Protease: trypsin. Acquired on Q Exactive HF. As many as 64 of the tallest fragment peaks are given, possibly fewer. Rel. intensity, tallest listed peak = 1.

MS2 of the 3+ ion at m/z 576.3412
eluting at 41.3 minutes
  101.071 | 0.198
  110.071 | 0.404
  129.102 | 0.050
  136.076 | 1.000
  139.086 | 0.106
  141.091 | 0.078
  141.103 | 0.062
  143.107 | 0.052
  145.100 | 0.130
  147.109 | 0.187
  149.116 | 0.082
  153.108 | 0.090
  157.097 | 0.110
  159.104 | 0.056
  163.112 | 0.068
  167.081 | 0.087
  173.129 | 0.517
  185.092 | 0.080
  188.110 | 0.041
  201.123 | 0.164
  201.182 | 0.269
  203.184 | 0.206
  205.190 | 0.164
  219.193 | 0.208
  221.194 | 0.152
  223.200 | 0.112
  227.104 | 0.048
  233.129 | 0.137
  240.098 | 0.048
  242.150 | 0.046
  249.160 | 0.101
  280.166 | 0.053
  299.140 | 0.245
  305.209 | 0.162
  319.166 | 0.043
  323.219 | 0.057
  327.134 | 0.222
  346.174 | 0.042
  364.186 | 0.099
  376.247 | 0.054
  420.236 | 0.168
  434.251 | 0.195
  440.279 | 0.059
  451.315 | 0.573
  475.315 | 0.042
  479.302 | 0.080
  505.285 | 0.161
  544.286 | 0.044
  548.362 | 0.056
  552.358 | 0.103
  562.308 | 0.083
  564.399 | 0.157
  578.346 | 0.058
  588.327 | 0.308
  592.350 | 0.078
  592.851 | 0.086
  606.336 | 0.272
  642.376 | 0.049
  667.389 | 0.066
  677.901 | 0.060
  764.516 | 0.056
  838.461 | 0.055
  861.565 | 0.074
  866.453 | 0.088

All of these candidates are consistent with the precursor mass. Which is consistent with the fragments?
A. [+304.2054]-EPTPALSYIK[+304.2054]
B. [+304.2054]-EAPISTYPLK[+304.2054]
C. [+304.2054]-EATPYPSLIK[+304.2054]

[+304.2054]-EATPYPSLIK[+304.2054], option C. Matches (b and y ions) = 3 for A, 4 for B and 8 for C.

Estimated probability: 99%
Peak identities: 136.08 (Imm-Y), 305.21 (intact tag), 434.25 (b1), 451.32 (y1), 505.29 (b2), 564.40 (y2), 578.35 (a3), 588.33 (b3-H2O), 606.34 (b3), 764.52 (y4), 838.46 (a5), 861.57 (y5), 866.45 (b5)